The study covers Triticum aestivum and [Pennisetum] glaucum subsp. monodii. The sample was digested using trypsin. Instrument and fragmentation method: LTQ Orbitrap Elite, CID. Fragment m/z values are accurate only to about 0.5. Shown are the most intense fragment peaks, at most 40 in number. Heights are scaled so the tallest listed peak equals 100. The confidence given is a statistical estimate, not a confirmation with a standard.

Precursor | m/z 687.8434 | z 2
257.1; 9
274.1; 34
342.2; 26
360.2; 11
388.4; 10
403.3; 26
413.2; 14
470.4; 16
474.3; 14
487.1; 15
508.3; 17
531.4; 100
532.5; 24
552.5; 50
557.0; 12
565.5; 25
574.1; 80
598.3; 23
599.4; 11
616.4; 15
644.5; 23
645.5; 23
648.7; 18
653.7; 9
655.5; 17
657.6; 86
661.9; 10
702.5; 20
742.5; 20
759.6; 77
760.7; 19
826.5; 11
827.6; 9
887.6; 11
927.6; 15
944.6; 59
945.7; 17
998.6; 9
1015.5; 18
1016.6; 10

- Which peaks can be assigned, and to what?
  274.1 y2, 474.3 y4, 531.4 y5, 702.5 y6, 759.6 y7, 887.6 y8, 944.6 y9, 1015.5 y10, 508.3 y10^2, 574.1 y11^2, 360.2 b3, 616.4 b6, 742.5 y7-NH3, 927.6 y9-NH3, 998.6 y10-NH3, 342.2 b3-H2O, 413.2 b4-H2O, 470.4 b5-H2O, 598.3 b6-H2O, 655.5 b7-H2O, 826.5 b8-H2O, 403.3 y3 or a4, 532.5 y5 iso1, 599.4 b6-H2O iso1, 760.7 y7 iso1, 945.7 y9 iso1, 1016.6 y10 iso1

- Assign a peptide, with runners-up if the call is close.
  #1 EVMAGQGK[Carbamyl]GAEVR: 90%